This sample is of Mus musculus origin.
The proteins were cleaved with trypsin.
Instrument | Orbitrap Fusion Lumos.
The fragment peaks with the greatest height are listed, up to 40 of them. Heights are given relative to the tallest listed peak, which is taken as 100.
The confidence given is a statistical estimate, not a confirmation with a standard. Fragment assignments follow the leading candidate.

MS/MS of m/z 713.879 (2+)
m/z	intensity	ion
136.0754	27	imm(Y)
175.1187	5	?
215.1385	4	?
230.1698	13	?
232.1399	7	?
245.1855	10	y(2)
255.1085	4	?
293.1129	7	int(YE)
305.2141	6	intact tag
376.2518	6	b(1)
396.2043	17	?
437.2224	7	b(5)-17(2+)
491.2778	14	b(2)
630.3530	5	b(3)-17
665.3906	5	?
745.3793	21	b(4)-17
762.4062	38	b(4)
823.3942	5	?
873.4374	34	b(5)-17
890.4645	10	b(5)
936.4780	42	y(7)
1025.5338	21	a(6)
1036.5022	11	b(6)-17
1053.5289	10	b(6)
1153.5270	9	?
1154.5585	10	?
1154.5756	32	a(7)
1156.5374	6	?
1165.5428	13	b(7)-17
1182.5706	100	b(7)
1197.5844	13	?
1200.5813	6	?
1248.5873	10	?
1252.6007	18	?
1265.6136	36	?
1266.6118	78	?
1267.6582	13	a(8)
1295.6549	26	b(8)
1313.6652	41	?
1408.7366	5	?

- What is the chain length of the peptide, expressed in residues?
  9 residues in total.

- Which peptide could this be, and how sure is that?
  (tmtpro)-ADRDQYELL
Confidence: 99%

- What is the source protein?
  Serotransferrin (Tf, Q921I1), residues 237 to 245 (shared; other genes: 1).

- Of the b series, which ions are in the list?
  b1, b2, b4, b5, b6, b7 and b8.